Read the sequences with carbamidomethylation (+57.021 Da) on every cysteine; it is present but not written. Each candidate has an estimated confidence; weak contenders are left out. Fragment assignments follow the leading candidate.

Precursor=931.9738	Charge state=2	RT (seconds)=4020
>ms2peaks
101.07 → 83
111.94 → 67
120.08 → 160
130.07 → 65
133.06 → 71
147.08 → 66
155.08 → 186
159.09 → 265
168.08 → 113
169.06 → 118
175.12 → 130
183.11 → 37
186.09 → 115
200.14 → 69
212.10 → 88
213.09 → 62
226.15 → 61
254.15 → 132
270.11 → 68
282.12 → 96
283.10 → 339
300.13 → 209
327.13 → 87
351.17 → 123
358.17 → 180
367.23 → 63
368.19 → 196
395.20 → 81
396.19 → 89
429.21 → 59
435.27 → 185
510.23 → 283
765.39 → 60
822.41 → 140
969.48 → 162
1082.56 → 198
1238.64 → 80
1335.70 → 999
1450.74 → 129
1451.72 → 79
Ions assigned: 175.12 y(1) +R | 435.27 y(3) +FI | 765.39 y(6) +SQD | 822.41 y(7) +G | 969.48 y(8) +F | 1082.56 y(9) +L | 1238.64 y(11) +GV | 1335.70 y(12) +P | 1450.74 y(13) +D | 186.09 b(2) +QG | 300.13 b(3) +N | 168.08 b(2)-H2O | 169.06 b(2)-NH3 | 282.12 b(3)-H2O | 283.10 b(3)-NH3 | 395.20 b(4)-H2O | 396.19 b(4)-NH3 | 510.23 b(5)-H2O | 101.07 a(1) | 155.08 int PG | 213.09 int DP | 254.15 int PGV | 270.11 int DPG | 367.23 int PGVL | 120.08 immonium F
Proposed peptide: QGNIDPGVLFGSQDFIR [99%]
PTMs: none
Elemental formula: C83H127N23O26
Mass error: +0.4 ppm
Cleavages seen: 11 of 16
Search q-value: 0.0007
Protein: Uroporphyrinogen decarboxylase (hemE, P16891)
Peptide ends: one end was not made by the enzyme

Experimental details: The sample material stems from Synechococcus elongatus PCC 7942 = FACHB-805. Isolated thylakoid membranes digested in-solution with trypsin (Rapigest, ammonium bicarbonate), C18 StageTip desalting; nanoLC-MS/MS on a Q Exactive in data-dependent top-10 mode; label-free quantification in Progenesis QI. Recorded for this sample: strain: PCC 7942; material: isolated thylakoid membranes; genotype: wild type; medium: BG11; treatment: growth light (40 µmol photons m-2 s-1); time: 14 days. Proteolytic enzyme: trypsin. Mass spectrometer used: Q Exactive.